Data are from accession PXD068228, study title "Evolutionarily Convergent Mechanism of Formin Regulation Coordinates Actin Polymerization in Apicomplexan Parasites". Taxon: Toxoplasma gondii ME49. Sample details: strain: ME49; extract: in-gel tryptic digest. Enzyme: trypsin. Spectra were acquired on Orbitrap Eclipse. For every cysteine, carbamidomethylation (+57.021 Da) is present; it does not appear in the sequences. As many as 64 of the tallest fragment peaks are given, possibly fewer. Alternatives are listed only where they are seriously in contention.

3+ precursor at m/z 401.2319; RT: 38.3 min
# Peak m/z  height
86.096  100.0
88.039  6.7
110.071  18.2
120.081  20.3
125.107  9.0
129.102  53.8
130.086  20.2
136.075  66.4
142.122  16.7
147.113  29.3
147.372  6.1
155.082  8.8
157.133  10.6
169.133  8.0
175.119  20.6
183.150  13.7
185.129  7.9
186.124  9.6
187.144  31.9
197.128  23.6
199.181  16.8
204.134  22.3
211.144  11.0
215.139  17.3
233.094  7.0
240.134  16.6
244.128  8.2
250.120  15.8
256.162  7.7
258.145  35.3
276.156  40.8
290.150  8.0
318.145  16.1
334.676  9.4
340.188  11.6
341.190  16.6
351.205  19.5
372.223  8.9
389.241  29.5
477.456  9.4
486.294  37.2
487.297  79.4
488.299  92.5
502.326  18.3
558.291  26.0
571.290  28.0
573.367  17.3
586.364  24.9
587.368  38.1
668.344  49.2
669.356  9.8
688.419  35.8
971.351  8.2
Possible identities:
1. SGKVDAAALLEK | 99%
Calculated mass: 1200.6714 Da | Error: +2.1 ppm | Backbone bonds with an ion: 8 of 11 | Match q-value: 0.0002 | Source protein: Elongation factor 1-gamma, putative (TGME49_300140, A0A125YG45) | Neutral mass: 1200.674 Da
Peak identities:
86.096 → immonium L/I
88.039 → immonium D
129.102 → y1-H2O
130.086 → y1-NH3
147.113 → y1
244.128 → b5^2
258.145 → y2-H2O
276.156 → y2
372.223 → b4
389.241 → y3
502.326 → y4
558.291 → b6
573.367 → y5